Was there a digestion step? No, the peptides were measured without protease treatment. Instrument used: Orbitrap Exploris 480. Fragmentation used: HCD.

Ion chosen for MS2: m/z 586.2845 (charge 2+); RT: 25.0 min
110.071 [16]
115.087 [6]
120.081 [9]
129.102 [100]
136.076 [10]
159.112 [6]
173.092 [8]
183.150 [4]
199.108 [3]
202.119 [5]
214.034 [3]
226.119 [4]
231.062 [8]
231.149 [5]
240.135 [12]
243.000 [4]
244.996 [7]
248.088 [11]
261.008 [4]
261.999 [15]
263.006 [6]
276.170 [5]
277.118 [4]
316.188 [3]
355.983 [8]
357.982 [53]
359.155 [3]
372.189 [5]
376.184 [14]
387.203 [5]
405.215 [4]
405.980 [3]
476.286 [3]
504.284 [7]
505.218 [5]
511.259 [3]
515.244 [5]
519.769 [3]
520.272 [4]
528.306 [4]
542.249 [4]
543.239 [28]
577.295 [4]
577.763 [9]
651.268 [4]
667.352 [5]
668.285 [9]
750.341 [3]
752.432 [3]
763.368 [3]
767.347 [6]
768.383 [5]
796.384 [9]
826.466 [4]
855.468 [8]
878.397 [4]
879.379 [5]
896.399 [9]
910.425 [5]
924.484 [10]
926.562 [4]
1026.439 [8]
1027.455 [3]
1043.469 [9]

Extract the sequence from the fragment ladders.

The precursor m/z of 586.2845 at charge 2+ translates to a neutral mass of 1170.554 Da.

The y series goes from the C-terminus, and its starting value is water plus a proton (19.018):
y2 248.088: +229.070 = a gap (could be D + N, in either order)
y3 376.184: +128.096 = K
y4 505.218: +129.034 = E
y5 668.285: +163.067 = Y
y6 767.347: +99.062 = V
y7 896.399: +129.052 = E
y8 1043.469: +147.070 = F
The whole peptide (MH+) lies 128.09 above the last y ion, matching K

b series, read from the N-terminus, starting from a proton (1.007):
b2 276.170: +275.163 = a gap (could be F + K, in either order)
b3 405.215: +129.045 = E
b4 504.284: +99.069 = V
b5 667.352: +163.068 = Y
b6 796.384: +129.032 = E
b7 924.484: +128.100 = K
What is left from the last b ion to MH+ less water: 229.07 = a gap (could be D + N, in either order)

Result: KFEVYEK[gap 229.070], incomplete where a mass is shown.

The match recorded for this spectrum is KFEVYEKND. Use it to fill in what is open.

ND accounts for the 229.070 gap (calc. 229.070).
Its calculated mass is 1170.556 Da, and the precursor gives 1170.554.

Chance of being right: 99%
Annotation:
- 120.081: immonium F
- 136.076: immonium Y
- 231.062: y2-NH3
- 248.088: y2
- 276.170: b2
- 359.155: y3-NH3
- 372.189: internal-EKN
- 376.184: y3
- 387.203: b3-H2O
- 405.215: b3
- 476.286: a4
- 504.284: b4
- 505.218: y4
- 511.259: b8-NH3++
- 519.769: b8++
- 520.272: b8++ isotope
- 577.763: parent-NH3++
- 651.268: y5-NH3
- 667.352: b5
- 668.285: y5
- 750.341: y6-NH3
- 767.347: y6
- 796.384: b6
- 878.397: y7-H2O
- 879.379: y7-NH3
- 896.399: y7
- 924.484: b7
- 1026.439: y8-NH3
- 1043.469: y8